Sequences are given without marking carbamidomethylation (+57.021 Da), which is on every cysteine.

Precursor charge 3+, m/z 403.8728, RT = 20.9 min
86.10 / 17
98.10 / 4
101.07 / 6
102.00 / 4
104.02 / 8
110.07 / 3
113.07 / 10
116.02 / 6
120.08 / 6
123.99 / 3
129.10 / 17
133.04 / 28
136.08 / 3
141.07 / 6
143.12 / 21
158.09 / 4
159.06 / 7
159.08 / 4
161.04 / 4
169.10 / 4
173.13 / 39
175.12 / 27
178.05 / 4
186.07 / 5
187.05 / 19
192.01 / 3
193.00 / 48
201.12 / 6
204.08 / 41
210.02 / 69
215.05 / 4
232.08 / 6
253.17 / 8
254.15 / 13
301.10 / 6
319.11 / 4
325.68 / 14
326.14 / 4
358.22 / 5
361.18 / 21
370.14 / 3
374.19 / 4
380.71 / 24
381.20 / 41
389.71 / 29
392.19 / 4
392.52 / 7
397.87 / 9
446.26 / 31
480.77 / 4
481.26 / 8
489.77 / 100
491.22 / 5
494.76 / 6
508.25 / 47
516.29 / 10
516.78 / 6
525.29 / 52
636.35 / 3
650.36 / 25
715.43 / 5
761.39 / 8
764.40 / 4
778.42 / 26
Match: CASIQK[+14.0157]FGER [45%]; or CASLQK[+14.0157]FGER [45%]
Leucine and isoleucine cannot be told apart here.
What each peak is for the leading candidate:
86.10: imm L/I
101.07: imm Q
120.08: imm F
133.04: a1
141.07: int. AS-H2O
158.09: y1-NH3
159.08: int. AS
173.13: int. SI-CO
175.12: y1
201.12: int. SI
204.08: a2
232.08: b2
301.10: b3-H2O
319.11: b3
325.68: y5^2+
361.18: y3
380.71: y6-H2O^2+
381.20: y6-NH3^2+
389.71: y6^2+
397.87: parent-H2O^3+
446.26: y7^2+
480.77: y8-H2O^2+
481.26: y8-NH3^2+
489.77: y8^2+
491.22: y4-NH3
508.25: y4
516.29: y9-H2O^2+
516.78: y9-NH3^2+
525.29: y9^2+
650.36: y5
761.39: y6-NH3
778.42: y6

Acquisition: Sample from Mus musculus. The sample: material: keratinocytes; genotype: Cre-inducible TurboID-MAP3K1 transgenic. The sample was digested using trypsin. Fragmentation was carried out by HCD, with Orbitrap Eclipse as the instrument.